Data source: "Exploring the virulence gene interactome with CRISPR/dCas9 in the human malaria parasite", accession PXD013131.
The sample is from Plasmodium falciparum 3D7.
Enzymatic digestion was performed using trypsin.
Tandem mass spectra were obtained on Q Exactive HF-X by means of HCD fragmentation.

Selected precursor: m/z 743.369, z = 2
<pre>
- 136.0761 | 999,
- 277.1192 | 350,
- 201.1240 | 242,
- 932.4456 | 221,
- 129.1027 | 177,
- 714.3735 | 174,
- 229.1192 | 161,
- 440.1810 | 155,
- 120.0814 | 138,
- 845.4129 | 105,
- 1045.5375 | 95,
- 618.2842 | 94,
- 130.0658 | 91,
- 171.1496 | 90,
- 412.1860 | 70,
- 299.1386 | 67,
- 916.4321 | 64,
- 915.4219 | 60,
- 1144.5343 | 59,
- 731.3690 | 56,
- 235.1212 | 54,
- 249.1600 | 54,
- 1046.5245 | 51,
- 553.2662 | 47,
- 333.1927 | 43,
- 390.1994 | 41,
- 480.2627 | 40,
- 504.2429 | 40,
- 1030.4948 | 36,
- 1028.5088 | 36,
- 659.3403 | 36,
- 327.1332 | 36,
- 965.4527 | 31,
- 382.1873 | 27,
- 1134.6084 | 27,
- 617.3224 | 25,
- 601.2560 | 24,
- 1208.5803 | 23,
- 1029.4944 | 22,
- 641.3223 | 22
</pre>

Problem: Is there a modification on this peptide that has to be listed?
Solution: No, there is none to report.

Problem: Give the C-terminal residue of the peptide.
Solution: K, that is, lysine.

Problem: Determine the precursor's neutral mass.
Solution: With 1.00728 as the proton mass, (m/z − 1.00728) × 2 = 1484.723 Da.

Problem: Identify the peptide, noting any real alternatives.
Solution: DLLNNAMPHFWK
Reliability: 0.99

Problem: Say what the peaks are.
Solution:
F immonium	120.0814
y1-H2O	129.1027
a2	201.1240
b2	229.1192
y2	333.1927
int(PHF)	382.1873
y3	480.2627
b5-NH3	553.2662
y4	617.3224
b6	641.3223
y5	714.3735
y6	845.4129
y8	1030.4948
y9	1144.5343

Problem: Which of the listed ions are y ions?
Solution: y2, y3, y4, y5, y6, y8 and y9.

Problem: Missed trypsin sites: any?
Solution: It has none.